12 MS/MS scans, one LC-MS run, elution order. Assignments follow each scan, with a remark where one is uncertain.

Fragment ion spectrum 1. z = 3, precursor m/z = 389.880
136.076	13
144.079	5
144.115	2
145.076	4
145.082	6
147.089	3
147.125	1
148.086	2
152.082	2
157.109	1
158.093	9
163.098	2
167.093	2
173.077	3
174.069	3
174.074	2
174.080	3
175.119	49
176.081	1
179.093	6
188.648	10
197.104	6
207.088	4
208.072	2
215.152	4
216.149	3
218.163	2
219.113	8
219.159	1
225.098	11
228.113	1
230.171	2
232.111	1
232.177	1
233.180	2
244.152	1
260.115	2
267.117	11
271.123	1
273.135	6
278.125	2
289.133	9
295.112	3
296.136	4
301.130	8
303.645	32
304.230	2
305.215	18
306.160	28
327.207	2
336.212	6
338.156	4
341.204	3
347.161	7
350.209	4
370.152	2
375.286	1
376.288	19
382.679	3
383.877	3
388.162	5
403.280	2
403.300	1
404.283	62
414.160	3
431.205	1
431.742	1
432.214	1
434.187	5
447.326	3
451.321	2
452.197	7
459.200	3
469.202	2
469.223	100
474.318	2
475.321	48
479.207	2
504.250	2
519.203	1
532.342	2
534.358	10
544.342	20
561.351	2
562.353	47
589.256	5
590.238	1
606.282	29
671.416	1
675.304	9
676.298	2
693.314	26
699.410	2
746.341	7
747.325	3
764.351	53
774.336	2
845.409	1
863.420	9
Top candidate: [TMTpro]-VASHYMR - 99%
Explained intensity: 83%
Protein's organism: Mus musculus
Measured neutral mass: 1166.618 Da
Peak annotations:
* 175.119 = y1
* 306.160 = y2
* 469.223 = y3
* 606.282 = y4
* 303.645 = y4^2
* 693.314 = y5
* 347.161 = y5^2
* 764.351 = y6
* 382.679 = y6^2
* 404.283 = b1
* 475.321 = b2
* 562.353 = b3
* 699.410 = b4
* 350.209 = b4^2
* 431.742 = b5^2
* 157.109 = y1-H2O
* 158.093 = y1-NH3
* 289.133 = y2-NH3
* 452.197 = y3-NH3
* 589.256 = y4-NH3
* 675.304 = y5-H2O
* 338.156 = y5-H2O^2
* 746.341 = y6-H2O
* 747.325 = y6-NH3
* 544.342 = b3-H2O
* 341.204 = b4-H2O^2
* 376.288 = a1
* 447.326 = a2
* 534.358 = a3
* 671.416 = a4
* 383.877 = precursor-H2O^3
* 197.104 = int. SH-CO
* 207.088 = int. SH-H2O
* 225.098 = int. SH
* 267.117 = int. YM-CO
* 273.135 = int. HY-CO
* 278.125 = int. ASH-H2O
* 295.112 = int. YM
* 296.136 = int. ASH
* 301.130 = int. HY
* 370.152 = int. SHY-H2O
* 388.162 = int. SHY
* 459.200 = int. ASHY
* 519.203 = int. SHYM
* 136.076 = Imm-Y
* 305.215 = whole tag

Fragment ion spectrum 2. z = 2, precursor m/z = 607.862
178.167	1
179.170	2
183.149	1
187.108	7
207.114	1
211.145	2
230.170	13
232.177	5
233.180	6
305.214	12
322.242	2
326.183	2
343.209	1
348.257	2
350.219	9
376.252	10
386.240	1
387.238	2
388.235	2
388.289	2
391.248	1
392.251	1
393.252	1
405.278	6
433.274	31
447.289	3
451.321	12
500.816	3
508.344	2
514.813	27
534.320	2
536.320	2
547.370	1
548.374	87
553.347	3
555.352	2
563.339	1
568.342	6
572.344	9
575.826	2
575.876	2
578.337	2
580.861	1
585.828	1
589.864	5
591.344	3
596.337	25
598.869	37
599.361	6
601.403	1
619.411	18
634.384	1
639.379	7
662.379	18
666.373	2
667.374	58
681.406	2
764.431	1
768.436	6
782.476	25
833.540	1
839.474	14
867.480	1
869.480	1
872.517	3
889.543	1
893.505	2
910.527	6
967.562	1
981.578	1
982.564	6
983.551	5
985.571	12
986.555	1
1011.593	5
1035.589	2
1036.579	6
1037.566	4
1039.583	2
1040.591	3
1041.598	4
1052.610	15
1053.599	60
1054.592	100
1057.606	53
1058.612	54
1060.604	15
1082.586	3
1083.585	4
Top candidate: [TMTpro]-AASGAPLRPA - 99%
Explained intensity: 14%
Protein's organism: Mus musculus
Measured neutral mass: 1213.709 Da
Peak annotations:
* 187.108 = y2
* 343.209 = y3
* 553.347 = y5
* 681.406 = y7
* 768.436 = y8
* 839.474 = y9
* 376.252 = b1
* 447.289 = b2
* 534.320 = b3
* 591.344 = b4
* 662.379 = b5
* 872.517 = b7
* 514.813 = b8^2
* 563.339 = b9^2
* 326.183 = y3-NH3
* 536.320 = y5-NH3
* 1011.593 = b8-NH3
* 348.257 = a1
* 634.384 = a5
* 305.214 = whole tag

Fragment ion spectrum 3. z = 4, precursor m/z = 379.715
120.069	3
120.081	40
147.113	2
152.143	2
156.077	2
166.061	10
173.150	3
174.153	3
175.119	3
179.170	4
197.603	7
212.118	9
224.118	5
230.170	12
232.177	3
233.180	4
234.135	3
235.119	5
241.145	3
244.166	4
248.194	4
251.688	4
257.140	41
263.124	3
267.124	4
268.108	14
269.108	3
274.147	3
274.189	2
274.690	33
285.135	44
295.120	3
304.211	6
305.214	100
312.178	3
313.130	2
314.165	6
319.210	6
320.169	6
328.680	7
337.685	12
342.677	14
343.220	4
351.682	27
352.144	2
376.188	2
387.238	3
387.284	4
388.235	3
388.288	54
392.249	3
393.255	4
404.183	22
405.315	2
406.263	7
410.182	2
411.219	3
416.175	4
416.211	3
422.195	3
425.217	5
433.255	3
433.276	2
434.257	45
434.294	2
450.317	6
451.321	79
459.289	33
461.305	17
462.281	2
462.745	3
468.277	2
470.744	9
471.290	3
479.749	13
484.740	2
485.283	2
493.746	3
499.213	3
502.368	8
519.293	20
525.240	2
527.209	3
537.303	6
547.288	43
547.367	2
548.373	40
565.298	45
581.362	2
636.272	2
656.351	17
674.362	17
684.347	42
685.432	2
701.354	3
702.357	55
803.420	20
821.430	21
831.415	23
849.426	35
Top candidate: none found
Measured neutral mass: 1514.831 Da

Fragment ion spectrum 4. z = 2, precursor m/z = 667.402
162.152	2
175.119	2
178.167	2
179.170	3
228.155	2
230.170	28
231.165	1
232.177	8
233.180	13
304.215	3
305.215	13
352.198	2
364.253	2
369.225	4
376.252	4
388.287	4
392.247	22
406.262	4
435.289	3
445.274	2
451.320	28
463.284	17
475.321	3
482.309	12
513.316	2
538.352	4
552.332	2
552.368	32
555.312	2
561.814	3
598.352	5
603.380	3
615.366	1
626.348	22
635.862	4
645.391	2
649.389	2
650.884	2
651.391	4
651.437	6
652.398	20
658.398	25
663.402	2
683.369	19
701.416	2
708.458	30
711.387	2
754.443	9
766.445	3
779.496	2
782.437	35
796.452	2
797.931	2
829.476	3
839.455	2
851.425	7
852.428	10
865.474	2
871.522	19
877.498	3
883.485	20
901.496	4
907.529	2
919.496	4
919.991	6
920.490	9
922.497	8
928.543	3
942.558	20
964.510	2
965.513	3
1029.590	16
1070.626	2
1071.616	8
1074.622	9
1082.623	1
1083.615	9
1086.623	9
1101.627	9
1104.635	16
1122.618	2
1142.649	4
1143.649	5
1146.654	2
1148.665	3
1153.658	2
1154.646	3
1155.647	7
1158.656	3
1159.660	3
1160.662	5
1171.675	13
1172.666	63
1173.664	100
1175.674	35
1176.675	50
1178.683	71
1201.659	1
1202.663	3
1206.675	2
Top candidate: [TMTpro]-SAYGVTK[TMTpro] - 99%
Explained intensity: 33%
Protein's organism: Mus musculus
Measured neutral mass: 1332.789 Da
Peak annotations:
* 451.320 = y1
* 552.368 = y2
* 651.437 = y3
* 708.458 = y4
* 871.522 = y5
* 942.558 = y6
* 392.247 = b1
* 463.284 = b2
* 626.348 = b3
* 683.369 = b4
* 782.437 = b5
* 883.485 = b6
* 445.274 = b2-H2O
* 865.474 = b6-H2O
* 364.253 = a1
* 435.289 = a2
* 598.352 = a3
* 754.443 = a5
* 658.398 = precursor-H2O^2
* 305.215 = whole tag

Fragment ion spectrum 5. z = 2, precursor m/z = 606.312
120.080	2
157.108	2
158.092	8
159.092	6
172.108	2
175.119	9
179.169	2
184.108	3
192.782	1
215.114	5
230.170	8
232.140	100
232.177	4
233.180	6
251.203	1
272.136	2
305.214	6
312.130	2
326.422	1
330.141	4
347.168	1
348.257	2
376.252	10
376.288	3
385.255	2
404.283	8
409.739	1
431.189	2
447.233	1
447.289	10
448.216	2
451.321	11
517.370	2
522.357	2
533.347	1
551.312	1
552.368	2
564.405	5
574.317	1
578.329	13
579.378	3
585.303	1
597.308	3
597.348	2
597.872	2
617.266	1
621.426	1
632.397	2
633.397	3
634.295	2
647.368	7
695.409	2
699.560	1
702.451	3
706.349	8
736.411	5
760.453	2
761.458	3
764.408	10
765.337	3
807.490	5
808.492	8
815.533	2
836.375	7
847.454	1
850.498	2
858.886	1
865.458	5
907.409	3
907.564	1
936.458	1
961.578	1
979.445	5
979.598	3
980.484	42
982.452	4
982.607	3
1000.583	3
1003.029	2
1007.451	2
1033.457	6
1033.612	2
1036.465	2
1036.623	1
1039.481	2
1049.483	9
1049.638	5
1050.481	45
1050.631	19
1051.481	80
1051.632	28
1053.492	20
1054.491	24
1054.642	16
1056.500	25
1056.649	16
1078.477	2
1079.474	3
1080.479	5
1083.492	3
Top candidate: [TMTpro]-AAMWTDGR - 99%
Explained intensity: 36%
Protein's organism: Mus musculus
Measured neutral mass: 1210.609 Da
Peak annotations:
* 175.119 = y1
* 232.140 = y2
* 347.168 = y3
* 448.216 = y4
* 634.295 = y5
* 765.337 = y6
* 836.375 = y7
* 376.252 = b1
* 447.289 = b2
* 578.329 = b3
* 764.408 = b4
* 865.458 = b5
* 980.484 = b6
* 157.108 = y1-H2O
* 158.092 = y1-NH3
* 215.114 = y2-NH3
* 330.141 = y3-NH3
* 431.189 = y4-NH3
* 617.266 = y5-NH3
* 847.454 = b5-H2O
* 348.257 = a1
* 736.411 = a4
* 597.308 = precursor-H2O^2
* 159.092 = Imm-W
* 305.214 = whole tag

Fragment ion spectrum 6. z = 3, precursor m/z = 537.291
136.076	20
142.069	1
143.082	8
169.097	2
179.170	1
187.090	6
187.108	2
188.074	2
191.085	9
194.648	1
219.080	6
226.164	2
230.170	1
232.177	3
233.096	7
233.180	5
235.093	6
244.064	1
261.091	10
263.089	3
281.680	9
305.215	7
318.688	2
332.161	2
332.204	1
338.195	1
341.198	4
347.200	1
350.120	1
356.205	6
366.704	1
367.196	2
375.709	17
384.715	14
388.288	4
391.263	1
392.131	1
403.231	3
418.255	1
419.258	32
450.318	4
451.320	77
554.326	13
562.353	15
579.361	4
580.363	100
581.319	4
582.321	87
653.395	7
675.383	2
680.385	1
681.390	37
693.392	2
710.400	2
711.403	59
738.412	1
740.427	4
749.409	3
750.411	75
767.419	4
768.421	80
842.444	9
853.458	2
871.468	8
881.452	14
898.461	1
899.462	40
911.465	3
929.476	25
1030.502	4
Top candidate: [TMTpro]-NYVSMMEK[TMTpro] - 99%
Explained intensity: 88%
Protein's organism: Mus musculus
Measured neutral mass: 1608.851 Da
Peak annotations:
* 451.320 = y1
* 226.164 = y1^2
* 580.363 = y2
* 711.403 = y3
* 356.205 = y3^2
* 842.444 = y4
* 929.476 = y5
* 419.258 = b1
* 582.321 = b2
* 681.390 = b3
* 768.421 = b4
* 899.462 = b5
* 1030.502 = b6
* 562.353 = y2-H2O
* 281.680 = y2-H2O^2
* 693.392 = y3-H2O
* 347.200 = y3-H2O^2
* 911.465 = y5-H2O
* 750.411 = b4-H2O
* 881.452 = b5-H2O
* 391.263 = a1
* 554.326 = a2
* 653.395 = a3
* 740.427 = a4
* 871.468 = a5
* 169.097 = int. VS-H2O
* 187.108 = int. VS
* 191.085 = int. SM-CO
* 219.080 = int. SM
* 233.096 = int. ME-CO
* 235.093 = int. MM-CO
* 261.091 = int. ME
* 263.089 = int. MM
* 350.120 = int. SMM
* 392.131 = int. MME
* 136.076 = Imm-Y
* 305.215 = whole tag

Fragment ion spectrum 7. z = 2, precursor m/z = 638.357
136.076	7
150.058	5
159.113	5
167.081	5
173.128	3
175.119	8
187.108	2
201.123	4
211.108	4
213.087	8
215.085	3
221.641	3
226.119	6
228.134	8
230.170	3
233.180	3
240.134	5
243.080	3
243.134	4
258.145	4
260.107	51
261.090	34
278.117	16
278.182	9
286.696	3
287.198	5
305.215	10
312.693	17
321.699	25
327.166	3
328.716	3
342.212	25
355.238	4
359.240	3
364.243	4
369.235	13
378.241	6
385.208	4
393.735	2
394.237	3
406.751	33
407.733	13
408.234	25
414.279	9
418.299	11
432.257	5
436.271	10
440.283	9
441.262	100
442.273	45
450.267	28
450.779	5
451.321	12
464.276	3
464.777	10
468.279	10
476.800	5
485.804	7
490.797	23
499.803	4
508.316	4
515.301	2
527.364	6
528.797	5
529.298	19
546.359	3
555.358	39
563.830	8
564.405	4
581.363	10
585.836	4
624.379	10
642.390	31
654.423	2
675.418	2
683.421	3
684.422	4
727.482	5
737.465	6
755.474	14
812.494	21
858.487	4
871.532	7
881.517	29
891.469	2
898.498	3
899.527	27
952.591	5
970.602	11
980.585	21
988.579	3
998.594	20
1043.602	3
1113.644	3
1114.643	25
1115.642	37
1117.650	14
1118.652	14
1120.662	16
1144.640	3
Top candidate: [TMTpro]-HLSLGSVQM - 99%
Explained intensity: 58%
Protein's organism: Mus musculus
Measured neutral mass: 1274.699 Da
Peak annotations:
* 150.058 = y1
* 278.117 = y2
* 442.273 = b1
* 555.358 = b2
* 642.390 = b3
* 755.474 = b4
* 378.241 = b4^2
* 812.494 = b5
* 406.751 = b5^2
* 899.527 = b6
* 450.267 = b6^2
* 998.594 = b7
* 499.803 = b7^2
* 563.830 = b8^2
* 260.107 = y2-H2O
* 261.090 = y2-NH3
* 624.379 = b3-H2O
* 737.465 = b4-H2O
* 369.235 = b4-H2O^2
* 881.517 = b6-H2O
* 441.262 = b6-H2O^2
* 980.585 = b7-H2O
* 490.797 = b7-H2O^2
* 414.279 = a1
* 527.364 = a2
* 727.482 = a4
* 871.532 = a6
* 970.602 = a7
* 159.113 = int. SV-CO
* 173.128 = int. LS-CO
* 187.108 = int. SV
* 201.123 = int. LS
* 228.134 = int. VQ
* 240.134 = int. SLG-H2O
* 258.145 = int. SLG
* 305.215 = whole tag

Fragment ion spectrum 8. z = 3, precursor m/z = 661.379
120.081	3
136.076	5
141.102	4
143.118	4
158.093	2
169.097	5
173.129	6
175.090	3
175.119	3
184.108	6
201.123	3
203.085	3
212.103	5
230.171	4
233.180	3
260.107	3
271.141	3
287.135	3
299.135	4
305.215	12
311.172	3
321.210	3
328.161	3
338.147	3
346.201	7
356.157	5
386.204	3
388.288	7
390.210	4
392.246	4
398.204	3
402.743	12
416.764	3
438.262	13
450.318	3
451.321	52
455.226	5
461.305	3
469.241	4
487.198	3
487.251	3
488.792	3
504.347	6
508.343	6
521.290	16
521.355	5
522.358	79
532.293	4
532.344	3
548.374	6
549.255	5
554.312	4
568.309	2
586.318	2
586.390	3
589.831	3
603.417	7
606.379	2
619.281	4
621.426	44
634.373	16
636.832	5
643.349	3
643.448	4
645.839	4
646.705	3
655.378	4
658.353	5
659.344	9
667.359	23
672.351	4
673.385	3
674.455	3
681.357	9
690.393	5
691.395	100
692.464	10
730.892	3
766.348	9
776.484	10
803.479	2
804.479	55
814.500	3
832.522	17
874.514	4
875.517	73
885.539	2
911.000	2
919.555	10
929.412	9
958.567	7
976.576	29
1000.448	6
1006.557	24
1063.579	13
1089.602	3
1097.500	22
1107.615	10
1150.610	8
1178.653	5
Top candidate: [TMTpro]-SEIGIAMGSGT[Dehydrated]AVAK[TMTpro] - 85% or other - 15%
Explained intensity: 67%
Protein's organism: Mus musculus
Measured neutral mass: 1981.115 Da
Peak annotations:
* 451.321 = y1
* 522.358 = y2
* 621.426 = y3
* 692.464 = y4
* 832.522 = y6
* 416.764 = y6^2
* 919.555 = y7
* 976.576 = y8
* 488.792 = y8^2
* 1107.615 = y9
* 554.312 = y9^2
* 1178.653 = y10
* 589.831 = y10^2
* 392.246 = b1
* 521.290 = b2
* 634.373 = b3
* 691.395 = b4
* 804.479 = b5
* 875.517 = b6
* 1006.557 = b7
* 1063.579 = b8
* 1150.610 = b9
* 504.347 = y2-H2O
* 603.417 = y3-H2O
* 674.455 = y4-H2O
* 958.567 = y8-H2O
* 1089.602 = y9-H2O
* 673.385 = b4-H2O
* 606.379 = a3
* 776.484 = a5
* 655.378 = precursor-H2O^3
* 175.090 = int. AM-CO
* 203.085 = int. AM
* 212.103 = int. GT[Dehydrated]A
* 260.107 = int. AMG
* 299.135 = int. SGT[Dehydrated]A
* 311.172 = int. GT[Dehydrated]AV
* 305.215 = whole tag

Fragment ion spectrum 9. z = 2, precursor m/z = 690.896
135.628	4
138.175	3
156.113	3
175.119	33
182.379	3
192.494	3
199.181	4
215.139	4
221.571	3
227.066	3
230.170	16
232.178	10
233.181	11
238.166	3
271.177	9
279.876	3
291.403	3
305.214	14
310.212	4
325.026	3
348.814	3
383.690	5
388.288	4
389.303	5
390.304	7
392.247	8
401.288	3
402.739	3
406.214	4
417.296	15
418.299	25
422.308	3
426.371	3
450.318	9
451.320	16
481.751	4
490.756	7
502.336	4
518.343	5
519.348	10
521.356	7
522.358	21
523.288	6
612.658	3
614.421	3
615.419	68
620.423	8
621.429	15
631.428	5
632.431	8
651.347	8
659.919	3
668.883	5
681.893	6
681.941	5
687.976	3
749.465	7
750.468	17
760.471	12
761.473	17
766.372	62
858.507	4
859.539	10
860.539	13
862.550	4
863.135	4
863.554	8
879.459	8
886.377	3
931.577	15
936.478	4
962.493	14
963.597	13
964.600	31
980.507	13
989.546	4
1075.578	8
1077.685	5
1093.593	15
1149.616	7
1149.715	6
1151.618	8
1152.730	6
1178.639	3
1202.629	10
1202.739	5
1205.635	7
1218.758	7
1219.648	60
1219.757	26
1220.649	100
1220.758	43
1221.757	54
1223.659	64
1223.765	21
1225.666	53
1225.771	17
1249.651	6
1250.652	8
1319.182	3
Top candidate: [TMTpro]-SMQDLTLIR - 99%
Explained intensity: 23%
Protein's organism: Mus musculus
Measured neutral mass: 1379.777 Da
Peak annotations:
* 175.119 = y1
* 401.288 = y3
* 502.336 = y4
* 615.419 = y5
* 858.507 = y7
* 989.546 = y8
* 392.247 = b1
* 523.288 = b2
* 651.347 = b3
* 766.372 = b4
* 879.459 = b5
* 980.507 = b6
* 1093.593 = b7
* 271.177 = y2-NH3
* 962.493 = b6-H2O
* 1075.578 = b7-H2O
* 681.893 = precursor-H2O^2
* 305.214 = whole tag

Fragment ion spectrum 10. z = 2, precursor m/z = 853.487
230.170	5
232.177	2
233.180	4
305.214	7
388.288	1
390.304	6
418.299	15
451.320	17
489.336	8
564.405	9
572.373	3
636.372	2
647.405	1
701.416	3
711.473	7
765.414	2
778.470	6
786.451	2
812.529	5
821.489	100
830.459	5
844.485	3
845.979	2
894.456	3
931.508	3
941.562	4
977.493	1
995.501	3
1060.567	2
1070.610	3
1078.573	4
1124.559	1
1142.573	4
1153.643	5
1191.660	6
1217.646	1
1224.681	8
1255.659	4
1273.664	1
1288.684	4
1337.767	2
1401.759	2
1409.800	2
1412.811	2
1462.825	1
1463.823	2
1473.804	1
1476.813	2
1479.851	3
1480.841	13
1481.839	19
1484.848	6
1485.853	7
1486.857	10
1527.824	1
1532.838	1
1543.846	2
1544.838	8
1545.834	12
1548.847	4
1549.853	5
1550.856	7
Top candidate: [TMTpro]-LAM[Oxidation]EETFLK[TMTpro] - 99%
Explained intensity: 63%
Protein's organism: Mus musculus
Measured neutral mass: 1704.959 Da
Peak annotations:
* 451.320 = y1
* 564.405 = y2
* 711.473 = y3
* 941.562 = y5
* 1070.610 = y6
* 1217.646 = y7
* 1288.684 = y8
* 418.299 = b1
* 489.336 = b2
* 636.372 = b3
* 765.414 = b4
* 894.456 = b5
* 995.501 = b6
* 1142.573 = b7
* 1255.659 = b8
* 1153.643 = y7-CH4SO
* 1224.681 = y8-CH4SO
* 572.373 = b3-CH4SO
* 701.416 = b4-CH4SO
* 830.459 = b5-CH4SO
* 931.508 = b6-CH4SO
* 977.493 = b6-H2O
* 1078.573 = b7-CH4SO
* 1124.559 = b7-H2O
* 1191.660 = b8-CH4SO
* 390.304 = a1
* 821.489 = precursor-CH4SO^2
* 844.485 = precursor-H2O^2
* 305.214 = whole tag

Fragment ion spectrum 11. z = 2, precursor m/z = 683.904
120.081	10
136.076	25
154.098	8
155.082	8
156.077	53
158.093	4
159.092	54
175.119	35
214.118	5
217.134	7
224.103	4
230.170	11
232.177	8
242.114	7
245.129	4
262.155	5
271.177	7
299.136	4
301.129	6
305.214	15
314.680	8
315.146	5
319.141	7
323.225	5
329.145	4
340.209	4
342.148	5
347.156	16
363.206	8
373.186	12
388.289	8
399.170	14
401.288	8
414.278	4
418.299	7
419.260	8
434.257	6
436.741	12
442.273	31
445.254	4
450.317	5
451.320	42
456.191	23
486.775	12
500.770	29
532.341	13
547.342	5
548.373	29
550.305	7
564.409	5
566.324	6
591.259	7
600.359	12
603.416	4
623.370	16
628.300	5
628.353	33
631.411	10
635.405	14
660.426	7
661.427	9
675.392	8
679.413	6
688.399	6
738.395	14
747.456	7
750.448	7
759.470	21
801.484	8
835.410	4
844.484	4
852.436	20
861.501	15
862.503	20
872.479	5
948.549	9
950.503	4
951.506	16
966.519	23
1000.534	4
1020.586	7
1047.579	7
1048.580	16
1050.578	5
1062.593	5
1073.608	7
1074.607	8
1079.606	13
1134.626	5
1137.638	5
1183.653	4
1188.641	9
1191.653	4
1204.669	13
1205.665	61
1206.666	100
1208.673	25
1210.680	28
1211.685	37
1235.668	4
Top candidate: [TMTpro]-NFIASEIIR - 85% or other - 15%
Explained intensity: 13%
Measured neutral mass: 1365.793 Da
Peak annotations:
* 175.119 = y1
* 401.288 = y3
* 688.399 = y6
* 801.484 = y7
* 948.549 = y8
* 419.260 = b1
* 566.324 = b2
* 679.413 = b3
* 750.448 = b4
* 966.519 = b6
* 1079.606 = b7
* 158.093 = y1-NH3
* 271.177 = y2-NH3
* 675.392 = precursor-NH3^2
* 120.081 = Imm-F
* 305.214 = whole tag

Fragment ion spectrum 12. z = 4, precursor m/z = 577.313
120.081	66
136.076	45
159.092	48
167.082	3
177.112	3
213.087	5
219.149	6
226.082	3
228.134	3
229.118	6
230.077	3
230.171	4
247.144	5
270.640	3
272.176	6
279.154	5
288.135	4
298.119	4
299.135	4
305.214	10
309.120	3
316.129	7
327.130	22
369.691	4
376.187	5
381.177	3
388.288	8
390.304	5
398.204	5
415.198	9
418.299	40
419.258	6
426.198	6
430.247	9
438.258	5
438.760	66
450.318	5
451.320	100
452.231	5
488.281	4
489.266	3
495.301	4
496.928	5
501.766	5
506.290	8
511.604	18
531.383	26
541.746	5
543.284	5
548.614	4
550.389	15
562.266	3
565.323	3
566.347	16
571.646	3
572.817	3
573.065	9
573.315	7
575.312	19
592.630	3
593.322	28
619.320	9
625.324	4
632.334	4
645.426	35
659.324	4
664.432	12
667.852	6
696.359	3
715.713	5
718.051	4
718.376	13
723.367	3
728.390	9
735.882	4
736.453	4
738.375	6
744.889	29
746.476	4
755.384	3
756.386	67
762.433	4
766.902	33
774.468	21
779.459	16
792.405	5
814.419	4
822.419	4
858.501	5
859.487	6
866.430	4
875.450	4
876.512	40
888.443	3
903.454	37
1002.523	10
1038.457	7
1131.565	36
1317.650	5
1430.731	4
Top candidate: [TMTpro]-NSSYFVEWIPN[Deamidated]NVK[TMTpro] - 95%
Explained intensity: 63%
Measured neutral mass: 2305.223 Da
Peak annotations:
* 451.320 = y1
* 550.389 = y2
* 664.432 = y3
* 779.459 = y4
* 876.512 = y5
* 438.760 = y5^2
* 495.301 = y6^2
* 419.258 = b1
* 506.290 = b2
* 593.322 = b3
* 756.386 = b4
* 903.454 = b5
* 1002.523 = b6
* 1131.565 = b7
* 1317.650 = b8
* 1430.731 = b9
* 762.433 = y4-NH3
* 859.487 = y5-NH3
* 430.247 = y5-NH3^2
* 488.281 = b2-H2O
* 489.266 = b2-NH3
* 575.312 = b3-H2O
* 738.375 = b4-H2O
* 565.323 = a3
* 728.390 = a4
* 572.817 = precursor-H2O^4
* 213.087 = int. PN[Deamidated]
* 219.149 = int. FV-CO
* 229.118 = int. VE
* 230.077 = int. N[Deamidated]N
* 247.144 = int. FV
* 288.135 = int. EW-CO
* 298.119 = int. EW-H2O
* 316.129 = int. EW
* 327.130 = int. PN[Deamidated]N
* 376.187 = int. FVE
* 415.198 = int. VEW
* 426.198 = int. PN[Deamidated]NV
* 562.266 = int. FVEW
* 120.081 = Imm-F
* 136.076 = Imm-Y
* 159.092 = Imm-W
* 305.214 = whole tag

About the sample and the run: Sample: Mus musculus. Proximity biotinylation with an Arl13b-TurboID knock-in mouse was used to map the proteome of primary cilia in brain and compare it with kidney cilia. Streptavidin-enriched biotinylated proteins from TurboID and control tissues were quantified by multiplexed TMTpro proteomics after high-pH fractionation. Sample conditions: extract: streptavidin-enriched biotinylated proteins; fraction: fraction 7. The proteins had been digested by trypsin. The fragments were produced by HCD.